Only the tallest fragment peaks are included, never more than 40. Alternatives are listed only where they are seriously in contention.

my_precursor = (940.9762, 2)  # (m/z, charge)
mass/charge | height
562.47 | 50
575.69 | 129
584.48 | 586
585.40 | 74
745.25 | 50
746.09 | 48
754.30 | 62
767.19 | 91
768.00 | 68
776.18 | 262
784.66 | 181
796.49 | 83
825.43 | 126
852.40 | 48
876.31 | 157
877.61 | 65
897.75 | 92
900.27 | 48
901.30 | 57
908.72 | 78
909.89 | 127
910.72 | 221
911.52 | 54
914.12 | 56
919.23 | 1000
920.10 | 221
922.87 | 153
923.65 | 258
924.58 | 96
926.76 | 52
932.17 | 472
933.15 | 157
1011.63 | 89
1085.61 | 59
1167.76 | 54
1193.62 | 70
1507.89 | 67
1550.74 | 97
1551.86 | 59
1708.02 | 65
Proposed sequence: ITVPSTDRNTGTTGTGFR
Est. probability: 0.90
Mods: none
Monoisotopic mass: 1879.9388 Da
Backbone bonds with an ion: 5 of 17
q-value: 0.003
Residues whose order the peaks leave open: I1-V3, P4-D7, G11-R18
Assigned peaks:
mz,ion
575.69,y11-H2O^2
584.48,y11^2
784.66,y15^2
796.49,y8
852.40,b8-H2O
897.75,y9
932.17,parent-H2O^2
1011.63,y10
1085.61,b10
1167.76,y11
1550.74,y15-NH3
1551.86,y15-NH3 isotope

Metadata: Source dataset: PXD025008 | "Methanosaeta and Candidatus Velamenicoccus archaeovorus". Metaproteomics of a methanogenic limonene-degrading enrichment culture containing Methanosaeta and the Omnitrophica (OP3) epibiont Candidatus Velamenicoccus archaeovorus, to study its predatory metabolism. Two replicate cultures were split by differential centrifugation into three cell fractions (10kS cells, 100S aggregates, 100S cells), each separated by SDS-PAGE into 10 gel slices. The sample: run type: fraction series; organism: Methanosaeta and Candidatus Velamenicoccus archaeovorus (enrichment culture); material: cells; medium: methanogenic medium with limonene as carbon source; extract: 10 000 S pellet (10kS cells); fraction: gel slice 01. Digested with trypsin. The measurements used LTQ Orbitrap Velos as the mass spectrometer and CID for fragmentation. Low-resolution MS/MS; allow 0.5 m/z on fragment masses.